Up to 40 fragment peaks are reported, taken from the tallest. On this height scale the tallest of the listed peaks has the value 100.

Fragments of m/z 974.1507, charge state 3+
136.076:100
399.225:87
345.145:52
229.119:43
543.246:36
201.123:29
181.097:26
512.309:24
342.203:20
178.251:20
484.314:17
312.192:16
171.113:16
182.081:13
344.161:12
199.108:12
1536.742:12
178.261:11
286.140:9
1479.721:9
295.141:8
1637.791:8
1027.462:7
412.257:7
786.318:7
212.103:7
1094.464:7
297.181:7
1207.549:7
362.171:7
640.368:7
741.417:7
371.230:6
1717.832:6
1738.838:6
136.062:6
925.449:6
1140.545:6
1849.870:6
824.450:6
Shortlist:
1) DLLGIQTTGPLELLQFDHGQSNPTYY (prob. 0.90)
Modified residues: none | Chemical formula: C132H198N32O43 | Theoretical neutral mass: 2919.4291 Da | Explained intensity: 77% | Bonds covered: 9 of 25 | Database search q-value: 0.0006 | Organism: Homo sapiens | Measured neutral mass: 2919.430 Da | Peptide ends: one end was not made by the enzyme
Assigned peaks: [(136.08, "immonium Y"), (399.23, "b4"), (345.15, "y2"), (229.12, "b2"), (543.25, "y4"), (201.12, "a2"), (181.10, "int(PT-H2O)"), (512.31, "b5"), (342.20, "b3"), (484.31, "a5"), (171.11, "int(LG)"), (182.08, "y1"), (344.16, "int(PTY-H2O)"), (199.11, "int(PT)"), (412.26, "int(LGIQ)"), (212.10, "int(NP)"), (362.17, "int(PTY)"), (640.37, "b6"), (741.42, "b7"), (371.23, "a4"), (824.45, "b8-H2O")]

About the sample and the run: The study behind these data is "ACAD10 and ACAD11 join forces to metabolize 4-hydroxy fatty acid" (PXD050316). Sample species: Homo sapiens. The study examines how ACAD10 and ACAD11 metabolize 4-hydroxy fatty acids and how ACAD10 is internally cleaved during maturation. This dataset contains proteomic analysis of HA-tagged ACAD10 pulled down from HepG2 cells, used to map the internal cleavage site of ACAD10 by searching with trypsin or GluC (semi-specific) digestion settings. Sample conditions: material: cell lysate affinity pull-down; extract: anti-HA pull-down. The protease here was trypsin. Instrument = Orbitrap Fusion Lumos; fragmentation = HCD.